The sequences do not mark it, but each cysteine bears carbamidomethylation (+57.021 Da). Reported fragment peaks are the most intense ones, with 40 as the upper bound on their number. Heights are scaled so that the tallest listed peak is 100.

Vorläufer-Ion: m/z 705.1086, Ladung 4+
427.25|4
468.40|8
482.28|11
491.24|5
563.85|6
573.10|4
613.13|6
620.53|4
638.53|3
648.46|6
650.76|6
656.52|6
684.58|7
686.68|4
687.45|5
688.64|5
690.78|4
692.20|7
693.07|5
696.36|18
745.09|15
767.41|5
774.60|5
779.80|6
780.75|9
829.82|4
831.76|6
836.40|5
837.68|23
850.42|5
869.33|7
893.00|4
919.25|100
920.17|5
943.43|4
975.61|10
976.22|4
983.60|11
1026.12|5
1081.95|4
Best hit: GHIGDSAETLYNALELEDTLGTKLEK
Confidence: strong
PTMs: none; Formula: C122H197N31O45; Calculated monoisotopic mass: 2816.4080 Da; Precursor mass error: -1.0 ppm; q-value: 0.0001; Organism: Staphylococcus aureus
Ions assigned: 482.28 [b10-18^2], 745.09 [y13^2], 767.41 [b8], 780.75 [y14^2], 837.68 [y15^2 or y23^3], 850.42 [b9-18], 919.25 [y16^2], 975.61 [y17^2], 1026.12 [y18^2]

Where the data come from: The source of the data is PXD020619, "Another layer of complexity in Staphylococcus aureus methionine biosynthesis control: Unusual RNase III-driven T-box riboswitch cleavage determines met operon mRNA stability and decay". The analysed material came from Staphylococcus aureus subsp. aureus str. Newman. Proteins were subjected to digestion with trypsin. Fragmentation | CID. Low-resolution MS/MS; allow 0.5 m/z on fragment masses.